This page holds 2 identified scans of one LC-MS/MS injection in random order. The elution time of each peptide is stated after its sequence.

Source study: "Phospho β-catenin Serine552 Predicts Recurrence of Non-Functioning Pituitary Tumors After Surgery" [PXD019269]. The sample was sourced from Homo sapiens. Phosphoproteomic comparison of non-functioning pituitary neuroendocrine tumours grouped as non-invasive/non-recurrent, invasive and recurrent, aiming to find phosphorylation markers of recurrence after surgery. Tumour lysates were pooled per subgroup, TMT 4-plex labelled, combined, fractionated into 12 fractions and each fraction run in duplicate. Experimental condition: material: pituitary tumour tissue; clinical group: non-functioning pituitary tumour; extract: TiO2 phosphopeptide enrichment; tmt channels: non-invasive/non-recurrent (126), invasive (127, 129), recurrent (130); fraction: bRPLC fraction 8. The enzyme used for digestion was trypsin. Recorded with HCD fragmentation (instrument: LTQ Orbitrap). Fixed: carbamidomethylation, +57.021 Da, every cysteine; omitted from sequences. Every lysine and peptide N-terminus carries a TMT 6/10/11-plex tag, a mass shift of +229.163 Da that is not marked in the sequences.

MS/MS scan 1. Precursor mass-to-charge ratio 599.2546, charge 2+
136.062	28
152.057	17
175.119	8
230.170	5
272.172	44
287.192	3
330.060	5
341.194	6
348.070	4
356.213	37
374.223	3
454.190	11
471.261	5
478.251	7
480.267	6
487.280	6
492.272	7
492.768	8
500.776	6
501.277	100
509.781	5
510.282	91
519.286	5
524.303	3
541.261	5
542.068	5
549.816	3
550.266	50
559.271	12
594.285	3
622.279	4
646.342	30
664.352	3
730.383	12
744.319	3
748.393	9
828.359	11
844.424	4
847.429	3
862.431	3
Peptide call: GS(ph)PAHS(ph)PR
Posterior probability: 0.99
Fragment assignments: y1 at 175.119 | y2 at 272.172 | y6 at 744.319 | b1 at 287.192 | b2 at 454.190 | b4 at 622.279 | y3-H3PO4 at 341.194 | y4-H3PO4 at 478.251 | y6-H3PO4 at 646.342 | b2-H3PO4 at 356.213 | b4-H3PO4 at 524.303 | b6-H3PO4 at 828.359 | a4 at 594.285 | prec-H3PO4++ at 550.266 | cleaved tag at 230.170
Recorded at 9.1 min

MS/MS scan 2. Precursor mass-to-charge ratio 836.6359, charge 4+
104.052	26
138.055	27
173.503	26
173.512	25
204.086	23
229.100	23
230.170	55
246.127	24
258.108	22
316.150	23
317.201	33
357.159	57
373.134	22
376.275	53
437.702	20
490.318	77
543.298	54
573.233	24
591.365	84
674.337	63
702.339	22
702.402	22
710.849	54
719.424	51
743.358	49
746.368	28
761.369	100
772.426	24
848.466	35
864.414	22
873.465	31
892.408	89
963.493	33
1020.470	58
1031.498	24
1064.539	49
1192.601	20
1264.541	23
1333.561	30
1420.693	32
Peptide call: SPEMSMQEDCISDIAPMQTDEQTNK
Posterior probability: 0.99
Fragment assignments: y1 at 376.275 | y2 at 490.318 | y3 at 591.365 | y4 at 719.424 | y5 at 848.466 | y6 at 963.493 | y7 at 1064.539 | y8 at 1192.601 | y10 at 1420.693 | y10++ at 710.849 | y11++ at 746.368 | b1 at 317.201 | b3 at 543.298 | b4 at 674.337 | b5 at 761.369 | b6 at 892.408 | b7 at 1020.470 | b9 at 1264.541 | y4-NH3 at 702.402 | y10-NH3++ at 702.339 | y16-H2O++ at 1031.498 | b5-H2O at 743.358 | a6 at 864.414 | internal-PM at 229.100 | internal-QE at 258.108 | internal-ISD at 316.150 | internal-PMQ at 357.159 | internal-QED at 373.134 | internal-PMQTD at 573.233 | imm. M at 104.052 | cleaved tag at 230.170
Recorded at 49.3 min